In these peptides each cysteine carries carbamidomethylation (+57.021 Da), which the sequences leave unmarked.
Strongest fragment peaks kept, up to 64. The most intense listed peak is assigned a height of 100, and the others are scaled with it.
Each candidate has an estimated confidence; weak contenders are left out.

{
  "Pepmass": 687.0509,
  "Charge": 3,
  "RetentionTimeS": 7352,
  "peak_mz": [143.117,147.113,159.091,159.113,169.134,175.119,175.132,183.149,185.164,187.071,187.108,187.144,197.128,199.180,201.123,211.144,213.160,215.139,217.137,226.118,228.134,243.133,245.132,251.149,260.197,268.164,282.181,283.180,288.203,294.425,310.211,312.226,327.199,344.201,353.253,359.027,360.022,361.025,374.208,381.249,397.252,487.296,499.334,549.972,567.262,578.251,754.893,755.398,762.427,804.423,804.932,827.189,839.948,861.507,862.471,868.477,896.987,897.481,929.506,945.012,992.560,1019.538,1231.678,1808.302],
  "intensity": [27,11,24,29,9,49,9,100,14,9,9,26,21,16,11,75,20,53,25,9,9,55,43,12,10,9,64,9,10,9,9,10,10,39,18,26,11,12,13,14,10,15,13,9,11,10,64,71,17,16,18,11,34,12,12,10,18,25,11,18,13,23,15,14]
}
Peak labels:
- 143.117: a_2
- 175.119: y_1
- 268.164: b_3
- 353.253: a_4
- 381.249: b_4
- 487.296: y_4
- 754.893: y_13 2+
- 755.398: y_13 2+ isotope
- 762.427: y_6
- 804.423: y_14 2+
- 804.932: y_14 2+ isotope
- 839.948: y_15 2+
- 861.507: y_7
- 945.012: y_17 2+
Best candidate: AVPLAVPLGQTEVFQALQR and a sodium ion in place of a proton (+21.982 Da), position not fixed by the fragments (confidence 90%)

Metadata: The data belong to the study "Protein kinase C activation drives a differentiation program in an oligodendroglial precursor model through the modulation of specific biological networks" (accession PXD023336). Sample species: Homo sapiens. Cleavage enzyme: trypsin. Peptides were fragmented with HCD and the spectra were recorded on Q Exactive.